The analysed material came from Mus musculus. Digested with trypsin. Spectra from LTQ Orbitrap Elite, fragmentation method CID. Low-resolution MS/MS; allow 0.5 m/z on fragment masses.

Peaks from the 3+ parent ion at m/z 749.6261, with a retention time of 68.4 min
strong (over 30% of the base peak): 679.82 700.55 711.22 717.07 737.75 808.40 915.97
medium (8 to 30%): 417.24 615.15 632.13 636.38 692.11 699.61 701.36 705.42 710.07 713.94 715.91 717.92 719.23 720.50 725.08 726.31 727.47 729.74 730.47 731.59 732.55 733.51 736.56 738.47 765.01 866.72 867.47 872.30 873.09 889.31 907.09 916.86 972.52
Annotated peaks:
y16++	915.97
p-H3PO4+++	717.07
y11++	679.82
y14++	808.40
b9	889.31
y13-H3PO4++	715.91
b4	417.24
y12++	736.56
y13++	765.01
b7	719.23
y17++ or y8-H3PO4	972.52
y15++ or b9-NH3	872.30
b6-NH3	615.15
y10++	636.38
b6	632.13
Matches:
* GDMISQSGLSNSTES(ph)LDS(ph)MK, 0.30
* GDMISQSGLSNS(ph)TESLDS(ph)MK, 0.10
* GDMISQSGLS(ph)NSTESLDS(ph)MK, 0.10
* GDMISQSGLS(ph)NS(ph)TESLDSMK, 0.10
Precursor neutral mass: 2245.856 Da